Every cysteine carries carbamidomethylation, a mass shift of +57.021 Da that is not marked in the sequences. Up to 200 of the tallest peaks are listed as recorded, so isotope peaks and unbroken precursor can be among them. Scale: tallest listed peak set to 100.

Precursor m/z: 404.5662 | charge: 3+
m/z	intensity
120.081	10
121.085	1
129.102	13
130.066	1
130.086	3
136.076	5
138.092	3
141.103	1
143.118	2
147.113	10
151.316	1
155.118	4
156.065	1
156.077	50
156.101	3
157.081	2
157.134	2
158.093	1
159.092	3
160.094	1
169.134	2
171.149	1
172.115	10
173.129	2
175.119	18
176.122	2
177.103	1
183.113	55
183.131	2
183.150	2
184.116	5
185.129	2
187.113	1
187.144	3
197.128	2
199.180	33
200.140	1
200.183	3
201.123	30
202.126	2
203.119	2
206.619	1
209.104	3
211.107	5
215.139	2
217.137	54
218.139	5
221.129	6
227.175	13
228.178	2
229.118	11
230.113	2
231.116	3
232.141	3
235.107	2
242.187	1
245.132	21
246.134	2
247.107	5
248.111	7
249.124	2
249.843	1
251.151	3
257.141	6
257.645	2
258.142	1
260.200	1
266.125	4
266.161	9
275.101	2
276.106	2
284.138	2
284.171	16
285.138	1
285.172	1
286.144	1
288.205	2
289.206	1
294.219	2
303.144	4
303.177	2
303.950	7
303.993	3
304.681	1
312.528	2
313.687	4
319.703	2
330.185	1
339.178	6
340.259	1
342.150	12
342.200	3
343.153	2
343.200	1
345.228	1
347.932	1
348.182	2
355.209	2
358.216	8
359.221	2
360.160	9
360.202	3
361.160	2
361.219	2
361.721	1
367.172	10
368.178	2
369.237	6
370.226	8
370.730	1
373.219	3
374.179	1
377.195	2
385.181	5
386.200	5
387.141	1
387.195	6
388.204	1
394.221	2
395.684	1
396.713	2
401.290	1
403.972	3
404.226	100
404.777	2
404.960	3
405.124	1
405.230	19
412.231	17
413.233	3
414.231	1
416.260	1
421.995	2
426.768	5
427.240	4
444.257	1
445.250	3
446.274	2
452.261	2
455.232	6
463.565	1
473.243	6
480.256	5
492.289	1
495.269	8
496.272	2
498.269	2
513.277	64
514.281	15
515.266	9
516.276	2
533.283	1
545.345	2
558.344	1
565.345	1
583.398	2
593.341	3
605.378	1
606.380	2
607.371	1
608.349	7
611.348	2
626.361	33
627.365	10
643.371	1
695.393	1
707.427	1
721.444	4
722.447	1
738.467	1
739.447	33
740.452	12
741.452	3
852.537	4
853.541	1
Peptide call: EVMILITGAHK
Reliability: confident
Modified residues: none; Chemical formula: C54H94N14O15S; Calculated mass: 1210.6744 Da; Intensity explained: 40%; Bond coverage: 9 of 10; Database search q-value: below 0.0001; Observed mass: 1210.677 Da; Order taken from the database: E1-V2
Explained peaks:
y(5) 513.277
y(6) 626.361
y(7) 739.447
a(2) 201.123
y(4) 412.231
y(2) 284.171
y(5) isotope 514.281
y(1)-H2O 129.102
b(3)-H2O 342.150
y(7) isotope 740.452
b(2) 229.118
y(6) isotope 627.365
TGAH internal 367.172
y(1) 147.113
b(3) 360.160
y(2)-H2O 266.161
y(7)^2+ 370.226
y(5)-H2O 495.269
MIL internal 358.216
y(6)-H2O 608.349
b(4)-H2O 455.232
b(4) 473.243
y(5)^2+ 257.141
b(2)-H2O 211.107
y(8)^2+ 426.768
GAH internal 266.125
y(7)-H2O 721.444
y(8) 852.537
y(6)^2+ 313.687
y(1)-NH3 130.086
y(7) 2nd isotope 741.452
a(4) 445.250
y(4) isotope 413.233
y(3) 355.209
y(5)-H2O isotope 496.272
TGA internal 230.113
TGAH internal isotope 368.178
b(3)-H2O isotope 343.153
a(2) isotope 202.126
y(5)^2+ isotope 257.645
MIL internal isotope 359.221
b(3) isotope 361.160
y(4)-H2O 394.221
y(7)-H2O^2+ 361.219
y(7)^2+ isotope 370.730
y(8) isotope 853.541
y(9)^2+ 492.289
y(4)^2+ 206.619
y(2) isotope 285.172
y(7)-H2O isotope 722.447
ILI internal 340.259
ITGA internal 343.200
b(10)^2+ 533.283
y(7)-H2O^2+ isotope 361.721
y(6)-H2O^2+ 304.681

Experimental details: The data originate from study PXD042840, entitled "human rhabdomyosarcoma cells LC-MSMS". The sample was taken from Homo sapiens. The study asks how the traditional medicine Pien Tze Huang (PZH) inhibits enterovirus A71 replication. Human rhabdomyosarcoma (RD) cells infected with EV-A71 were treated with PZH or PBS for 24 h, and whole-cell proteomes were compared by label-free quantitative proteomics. Sample conditions: run type: blank. Proteins were subjected to digestion with trypsin. The instrument in this experiment was Q Exactive HF; ions were fragmented by HCD.